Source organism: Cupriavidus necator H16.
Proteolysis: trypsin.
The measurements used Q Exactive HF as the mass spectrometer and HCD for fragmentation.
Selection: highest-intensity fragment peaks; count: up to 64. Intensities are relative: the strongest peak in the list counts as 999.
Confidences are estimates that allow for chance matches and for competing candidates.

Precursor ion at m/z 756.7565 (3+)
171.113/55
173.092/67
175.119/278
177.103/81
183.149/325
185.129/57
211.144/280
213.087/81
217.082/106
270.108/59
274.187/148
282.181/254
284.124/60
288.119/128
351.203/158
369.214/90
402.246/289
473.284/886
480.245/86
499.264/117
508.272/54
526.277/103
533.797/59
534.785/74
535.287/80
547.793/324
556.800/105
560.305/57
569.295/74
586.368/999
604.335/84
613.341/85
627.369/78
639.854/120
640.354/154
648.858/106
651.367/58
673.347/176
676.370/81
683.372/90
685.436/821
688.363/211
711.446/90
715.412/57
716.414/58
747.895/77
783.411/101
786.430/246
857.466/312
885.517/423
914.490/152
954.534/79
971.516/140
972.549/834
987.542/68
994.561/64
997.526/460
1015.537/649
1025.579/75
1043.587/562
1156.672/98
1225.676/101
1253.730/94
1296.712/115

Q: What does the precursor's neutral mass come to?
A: M = (m/z − 1.00728) × 3 = 2267.248 Da.

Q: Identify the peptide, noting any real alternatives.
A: GFLAHFLAGTPLASEAVLAQVR
Certainty: high

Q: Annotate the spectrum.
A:
171.113 → int. AV
175.119 → y1
177.103 → a2
183.149 → int. PL-CO
185.129 → int. LA
211.144 → int. PL
217.082 → int. SE
270.108 → int. ASE-H2O
274.187 → y2
282.181 → int. PLA
288.119 → int. ASE
369.214 → int. GTPL
402.246 → y3
473.284 → y4
499.264 → b10-H2O++
508.272 → b10++
526.277 → b5
547.793 → b11-H2O++
556.800 → b11++
569.295 → int. PLASEA
586.368 → y5
604.335 → b12-H2O++
613.341 → b12++
627.369 → y12++
639.854 → b13-H2O++
640.354 → b13-H2O++ iso1
648.858 → b13++
673.347 → b6
683.372 → b14-H2O++
685.436 → y6
747.895 → b15-H2O++
783.411 → b16-H2O++
786.430 → b7
857.466 → b8
885.517 → y8
914.490 → b9
954.534 → y9-H2O
972.549 → y9
987.542 → a10
997.526 → b10-H2O
1015.537 → b10
1025.579 → y10-H2O
1043.587 → y10
1156.672 → y11
1225.676 → b12
1253.730 → y12
1296.712 → b13

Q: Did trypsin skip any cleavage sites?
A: No missed sites.